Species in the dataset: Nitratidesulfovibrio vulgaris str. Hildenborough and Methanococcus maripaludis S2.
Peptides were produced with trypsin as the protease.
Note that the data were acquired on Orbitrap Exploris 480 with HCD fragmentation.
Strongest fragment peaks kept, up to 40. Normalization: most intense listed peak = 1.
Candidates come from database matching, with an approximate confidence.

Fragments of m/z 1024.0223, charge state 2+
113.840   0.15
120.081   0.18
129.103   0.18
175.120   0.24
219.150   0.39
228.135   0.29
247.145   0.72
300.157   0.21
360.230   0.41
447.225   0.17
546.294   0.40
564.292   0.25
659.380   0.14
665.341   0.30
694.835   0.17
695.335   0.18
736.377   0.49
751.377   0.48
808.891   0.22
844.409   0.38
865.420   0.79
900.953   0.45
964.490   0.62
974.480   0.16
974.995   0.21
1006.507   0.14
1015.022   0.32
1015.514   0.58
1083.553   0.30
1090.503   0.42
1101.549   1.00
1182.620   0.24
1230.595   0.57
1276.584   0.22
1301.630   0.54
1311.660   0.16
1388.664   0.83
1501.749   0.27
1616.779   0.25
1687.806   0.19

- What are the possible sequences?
  VFLADLSAEHVEATGNAFR, probability 99%

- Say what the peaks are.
  immonium F at 120.081; y1 at 175.120; a2 at 219.150; b2 at 247.145; int. LAD at 300.157; b3 at 360.230; int. FLAD at 447.225; b5 at 546.294; y5 at 564.292; b6 at 659.380; y6 at 665.341; y13^2+ at 694.835; y13^2+ iso1 at 695.335; y7 at 736.377; y14^2+ at 751.377; y15^2+ at 808.891; y16^2+ at 844.409; y8 at 865.420; y17^2+ at 900.953; y9 at 964.490; y18^2+ at 974.480; p-H2O^2+ at 1015.022; p-NH3^2+ at 1015.514; b10 at 1083.553; y10 at 1101.549; b11 at 1182.620; y11 at 1230.595; y12 at 1301.630; b12 at 1311.660; y13 at 1388.664; y14 at 1501.749; y15 at 1616.779; y16 at 1687.806

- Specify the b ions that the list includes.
  b2, b3, b5, b6, b10, b11 and b12.

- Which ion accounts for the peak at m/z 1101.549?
  Assignment for m/z 1101.549: y10, i.e. the last 10 residues (HVEATGNAFR), charge 1+.